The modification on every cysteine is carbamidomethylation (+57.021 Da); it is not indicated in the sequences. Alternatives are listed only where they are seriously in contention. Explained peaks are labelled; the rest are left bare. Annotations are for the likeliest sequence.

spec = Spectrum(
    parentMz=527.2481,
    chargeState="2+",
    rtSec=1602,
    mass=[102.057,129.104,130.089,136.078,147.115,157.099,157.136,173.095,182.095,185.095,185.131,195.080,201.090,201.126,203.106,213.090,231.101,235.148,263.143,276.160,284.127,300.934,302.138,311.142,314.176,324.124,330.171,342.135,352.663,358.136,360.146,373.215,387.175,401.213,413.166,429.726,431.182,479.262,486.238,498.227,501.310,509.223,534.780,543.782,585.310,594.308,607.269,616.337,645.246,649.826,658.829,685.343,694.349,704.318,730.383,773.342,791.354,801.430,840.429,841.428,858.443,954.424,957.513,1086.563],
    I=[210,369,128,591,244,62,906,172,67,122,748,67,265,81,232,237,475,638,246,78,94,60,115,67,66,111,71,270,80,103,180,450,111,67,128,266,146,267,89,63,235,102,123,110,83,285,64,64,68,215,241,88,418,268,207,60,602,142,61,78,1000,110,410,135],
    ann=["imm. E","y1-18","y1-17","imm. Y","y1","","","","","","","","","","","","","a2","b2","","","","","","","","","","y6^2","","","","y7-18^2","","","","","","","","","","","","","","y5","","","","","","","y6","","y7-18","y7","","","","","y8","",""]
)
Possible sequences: {"VYSPTDEDK": "probable, 90%"}
PTMs: none; Molecular formula: C45H68N10O19; Monoisotopic mass: 1052.4662 Da; Share of listed intensity explained: 27%; Protein: DNA-directed RNA polymerase subunit beta (rpoB, A0A1D2JV75); Position in protein: 349-357; Residues the ladder does not order: T5-D8

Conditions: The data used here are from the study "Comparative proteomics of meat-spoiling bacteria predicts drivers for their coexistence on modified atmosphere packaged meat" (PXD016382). Experimental condition: material: bacterial cells; medium: meat simulation medium; time: exponential growth phase. The proteins underwent trypsin digestion. Fragmentation was carried out by HCD, with Q Exactive HF-X as the instrument.